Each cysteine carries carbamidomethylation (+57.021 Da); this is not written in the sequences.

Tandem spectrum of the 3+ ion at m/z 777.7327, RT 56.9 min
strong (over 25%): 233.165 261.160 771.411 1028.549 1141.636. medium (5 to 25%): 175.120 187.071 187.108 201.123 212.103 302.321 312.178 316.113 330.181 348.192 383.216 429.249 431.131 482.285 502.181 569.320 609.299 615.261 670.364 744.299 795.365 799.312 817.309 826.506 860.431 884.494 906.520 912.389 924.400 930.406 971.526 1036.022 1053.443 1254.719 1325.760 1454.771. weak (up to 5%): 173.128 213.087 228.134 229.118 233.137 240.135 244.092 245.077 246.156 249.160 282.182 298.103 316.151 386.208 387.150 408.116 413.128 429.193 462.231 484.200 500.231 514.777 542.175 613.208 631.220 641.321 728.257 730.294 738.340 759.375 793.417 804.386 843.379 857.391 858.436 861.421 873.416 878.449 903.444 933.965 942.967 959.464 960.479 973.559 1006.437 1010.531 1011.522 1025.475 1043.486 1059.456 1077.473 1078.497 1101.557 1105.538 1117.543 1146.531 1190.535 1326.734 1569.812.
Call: FLSVEDADEALIGSITTSVAHR, confident
PTMs: none
Elemental formula: C101H163N27O36
Calculated monoisotopic mass: 2330.1754 Da
Explained intensity: 69%
Cleavages seen: 18 of 21
Annotation: 175.120 = y1 +R; 312.178 = y2 +H; 383.216 = y3 +A; 482.285 = y4 +V; 569.320 = y5 +S; 670.364 = y6 +T; 771.411 = y7 +T; 386.208 = y7++; 884.494 = y8 +I; 971.526 = y9 +S; 1028.549 = y10 +G; 514.777 = y10++; 1141.636 = y11 +I; 1254.719 = y12 +L; 1325.760 = y13 +A; 1569.812 = y15 +DE; 878.449 = y17++ +DA; 942.967 = y18++ +E; 1036.022 = y20++ +SV; 261.160 = b2 +FL; 348.192 = b3 +S; 1006.437 = b9; 1077.473 = b10 +A; 1010.531 = y10-H2O; 1011.522 = y10-NH3; 933.965 = y18-H2O++; 330.181 = b3-H2O; 429.249 = b4-H2O; 1059.456 = b10-H2O; 233.165 = a2; 173.128 = int LS-CO; 187.071 = int DA; 187.108 = int SV; 201.123 = int LS; 229.118 = int VE; 245.077 = int ED; 298.103 = int EDA-H2O; 316.113 = int EDA; 316.151 = int SVE; 387.150 = int ADEA

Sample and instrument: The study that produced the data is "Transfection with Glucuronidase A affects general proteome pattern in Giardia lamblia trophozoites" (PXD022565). The material is from Giardia duodenalis assemblage B. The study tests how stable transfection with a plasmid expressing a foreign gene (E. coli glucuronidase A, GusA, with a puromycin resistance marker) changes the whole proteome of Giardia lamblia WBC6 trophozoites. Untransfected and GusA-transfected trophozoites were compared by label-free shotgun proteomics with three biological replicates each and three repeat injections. Digestion enzyme: trypsin. Acquired on Q Exactive HF with HCD.